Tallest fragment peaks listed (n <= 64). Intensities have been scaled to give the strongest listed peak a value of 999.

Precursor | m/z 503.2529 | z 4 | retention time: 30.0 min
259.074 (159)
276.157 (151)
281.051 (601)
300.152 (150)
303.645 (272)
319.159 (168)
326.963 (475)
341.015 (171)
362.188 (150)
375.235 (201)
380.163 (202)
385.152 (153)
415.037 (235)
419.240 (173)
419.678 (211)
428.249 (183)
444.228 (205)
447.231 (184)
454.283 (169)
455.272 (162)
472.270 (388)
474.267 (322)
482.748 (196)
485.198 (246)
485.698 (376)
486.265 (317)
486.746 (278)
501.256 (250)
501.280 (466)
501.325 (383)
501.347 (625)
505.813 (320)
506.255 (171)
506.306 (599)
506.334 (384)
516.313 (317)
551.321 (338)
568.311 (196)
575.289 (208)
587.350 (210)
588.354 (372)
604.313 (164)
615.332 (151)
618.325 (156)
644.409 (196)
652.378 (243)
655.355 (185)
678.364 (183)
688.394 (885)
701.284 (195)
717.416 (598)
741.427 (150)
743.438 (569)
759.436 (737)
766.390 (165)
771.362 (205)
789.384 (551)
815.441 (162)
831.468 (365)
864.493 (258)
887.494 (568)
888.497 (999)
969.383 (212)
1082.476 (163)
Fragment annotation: y4 454.283, y5 551.321, y6 652.378, y7 815.441, b8 969.383, b8²⁺ 485.198, b9 1082.476
Suggested sequence: MHVEHGYDLIYTPHVAK (0.90)
Elemental formula: C92H136N24O25S
Intensity explained: 8%
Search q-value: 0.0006
Neutral mass: 2008.982 Da
Order not fixed by the main ion series: M1-D8, H14-K17

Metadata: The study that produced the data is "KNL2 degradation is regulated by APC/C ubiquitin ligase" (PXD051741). The sample was taken from Arabidopsis thaliana. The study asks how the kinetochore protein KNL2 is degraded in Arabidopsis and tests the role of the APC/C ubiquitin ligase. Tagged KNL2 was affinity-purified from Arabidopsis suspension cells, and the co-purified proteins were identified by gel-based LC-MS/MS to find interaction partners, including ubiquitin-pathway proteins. Sample details: extract: IgG bead affinity purification, in-gel tryptic digest. The protein sample was treated with trypsin for digestion. The data come from maXis.